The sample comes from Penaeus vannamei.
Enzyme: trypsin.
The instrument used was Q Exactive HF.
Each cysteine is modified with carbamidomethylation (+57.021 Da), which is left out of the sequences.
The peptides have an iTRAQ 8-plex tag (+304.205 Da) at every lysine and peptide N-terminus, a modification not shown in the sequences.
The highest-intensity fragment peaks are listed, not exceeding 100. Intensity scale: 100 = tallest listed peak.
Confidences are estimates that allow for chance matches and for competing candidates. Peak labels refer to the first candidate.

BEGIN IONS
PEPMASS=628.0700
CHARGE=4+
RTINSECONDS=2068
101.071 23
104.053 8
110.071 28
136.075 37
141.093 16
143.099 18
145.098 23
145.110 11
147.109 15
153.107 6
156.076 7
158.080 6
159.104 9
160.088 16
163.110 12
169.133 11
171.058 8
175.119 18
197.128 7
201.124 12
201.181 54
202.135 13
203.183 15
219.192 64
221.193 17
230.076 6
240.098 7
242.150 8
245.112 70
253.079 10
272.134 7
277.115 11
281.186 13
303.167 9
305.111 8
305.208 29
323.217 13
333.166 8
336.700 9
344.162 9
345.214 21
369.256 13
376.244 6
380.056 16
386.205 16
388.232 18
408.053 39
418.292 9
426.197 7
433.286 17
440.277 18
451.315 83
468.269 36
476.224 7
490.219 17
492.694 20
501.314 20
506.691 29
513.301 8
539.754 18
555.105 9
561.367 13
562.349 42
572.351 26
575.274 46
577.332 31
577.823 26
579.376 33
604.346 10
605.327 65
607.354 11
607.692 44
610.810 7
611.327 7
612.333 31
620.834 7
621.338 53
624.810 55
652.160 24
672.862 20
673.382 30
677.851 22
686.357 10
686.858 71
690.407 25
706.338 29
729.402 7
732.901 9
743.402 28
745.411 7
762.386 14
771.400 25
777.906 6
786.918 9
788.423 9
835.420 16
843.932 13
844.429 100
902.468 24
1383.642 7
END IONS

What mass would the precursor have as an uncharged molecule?
2508.251 Da; that is (m/z − 1.00728) times 4.

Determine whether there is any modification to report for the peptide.
No reportable modification.

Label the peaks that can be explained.
175.12 → y1
388.23 → y3
501.31 → y4
572.35 → y5
788.42 → y7
902.47 → y8
468.27 → b1
490.22 → b6(2+)
539.75 → b7(2+)
575.27 → b8(2+)
624.81 → b9(2+)
706.34 → b10(2+)
272.13 → y2-NH3
771.40 → y7-NH3
386.21 → y7-NH3(2+)
440.28 → a1
426.20 → int. PVND
110.07 → immonium H
136.08 → immonium Y

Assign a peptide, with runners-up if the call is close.
YDSGDHVAVYPVNDTALVNR [0.99]

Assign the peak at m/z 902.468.
For m/z 902.468, the assignment is y8: the last 8 residues (NDTALVNR), charge 1+.